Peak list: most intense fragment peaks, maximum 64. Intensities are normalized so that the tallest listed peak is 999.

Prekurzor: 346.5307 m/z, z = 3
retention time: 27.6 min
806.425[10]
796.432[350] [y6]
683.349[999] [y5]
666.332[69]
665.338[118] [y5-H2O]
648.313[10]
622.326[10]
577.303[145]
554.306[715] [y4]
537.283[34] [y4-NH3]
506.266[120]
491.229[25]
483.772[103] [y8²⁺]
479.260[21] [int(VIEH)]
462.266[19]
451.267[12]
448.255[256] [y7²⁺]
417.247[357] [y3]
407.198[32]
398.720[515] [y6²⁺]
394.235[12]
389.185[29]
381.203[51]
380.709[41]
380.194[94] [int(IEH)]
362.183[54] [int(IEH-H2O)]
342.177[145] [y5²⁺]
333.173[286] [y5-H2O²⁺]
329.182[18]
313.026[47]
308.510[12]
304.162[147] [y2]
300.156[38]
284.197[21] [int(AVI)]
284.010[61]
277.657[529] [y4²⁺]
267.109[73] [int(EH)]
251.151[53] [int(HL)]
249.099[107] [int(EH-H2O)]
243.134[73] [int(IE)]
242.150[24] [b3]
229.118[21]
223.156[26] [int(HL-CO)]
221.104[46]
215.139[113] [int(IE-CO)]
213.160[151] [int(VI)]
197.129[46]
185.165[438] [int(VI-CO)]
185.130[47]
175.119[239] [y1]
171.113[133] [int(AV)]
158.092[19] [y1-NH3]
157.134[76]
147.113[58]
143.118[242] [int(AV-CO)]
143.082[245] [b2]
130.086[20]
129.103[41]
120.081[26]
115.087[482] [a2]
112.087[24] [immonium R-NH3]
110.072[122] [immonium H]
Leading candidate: AAVIEHLER (confident, 99%)
PTMs: none
Chemical formula: C45H76N14O14
Calculated monoisotopic mass: 1036.5665 Da
Mass error: +3.6 ppm
Explained intensity: 86%
Cleavages seen: 8 of 8
Source protein: Glutamyl-tRNA(Gln) amidotransferase subunit C, mitochondrial (GATC, O43716)
Protein's organism: Homo sapiens
Order taken from the database: none

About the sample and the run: The specimen is from Homo sapiens. Fragmentation: HCD.